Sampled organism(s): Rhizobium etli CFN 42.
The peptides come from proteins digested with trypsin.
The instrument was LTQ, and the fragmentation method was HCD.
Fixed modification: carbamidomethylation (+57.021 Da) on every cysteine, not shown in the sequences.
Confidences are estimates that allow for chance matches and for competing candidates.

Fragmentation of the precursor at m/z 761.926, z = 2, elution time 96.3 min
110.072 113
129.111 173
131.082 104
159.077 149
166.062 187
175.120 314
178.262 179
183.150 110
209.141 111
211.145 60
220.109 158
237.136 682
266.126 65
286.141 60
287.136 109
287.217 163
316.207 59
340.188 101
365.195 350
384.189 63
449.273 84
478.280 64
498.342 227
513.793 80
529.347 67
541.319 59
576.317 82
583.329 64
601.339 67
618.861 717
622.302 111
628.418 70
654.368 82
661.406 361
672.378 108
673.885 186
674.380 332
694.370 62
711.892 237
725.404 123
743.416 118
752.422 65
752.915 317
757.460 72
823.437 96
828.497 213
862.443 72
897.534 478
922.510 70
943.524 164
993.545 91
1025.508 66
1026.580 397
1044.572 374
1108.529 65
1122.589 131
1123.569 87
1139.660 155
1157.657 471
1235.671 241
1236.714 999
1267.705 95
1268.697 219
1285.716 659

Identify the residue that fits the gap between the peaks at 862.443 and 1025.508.
A difference of 163.065 is observed; it matches tyrosine (Y), residue mass 163.063.

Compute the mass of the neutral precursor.
Result 1521.837 Da; calc: (m/z − 1.00728) × 2.

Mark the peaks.
y1 +R = 175.120 | y4 +PLI = 498.342 | y5 +Y = 661.406 | y7 +HV = 897.534 | y7^2+ = 449.273 | y8 +E = 1026.580 | y8^2+ = 513.793 | y9 +I = 1139.660 | y10 +P = 1236.714 | y10^2+ = 618.861 | b2 +SA = 159.077 | b3 +Q = 287.136 | b4 +P = 384.189 | b8 = 862.443 | b9 +Y = 1025.508 | y11-H2O^2+ = 673.885 | y11-NH3^2+ = 674.380 | a2 = 131.082 | prec-H2O^2+ = 752.915 | internal-PI-CO = 183.150 | internal-PI = 211.145 | internal-PIE = 340.188 | internal-PIEHV = 576.317 | imm(H) = 110.072

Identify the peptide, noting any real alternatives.
SAQPIEHVYPLIR, high
Probably mixed in: VHQLTDAEVLQIR/2 at m/z 761.42, with b2 = 237.136 | b3 = 365.195 | b4 = 478.280 | y4 = 529.347 | y5 = 628.418 | y6 = 757.460 | y7 = 828.497 | y8 = 943.524 | y9 = 1044.572 | y10 = 1157.657 | y11 = 1285.716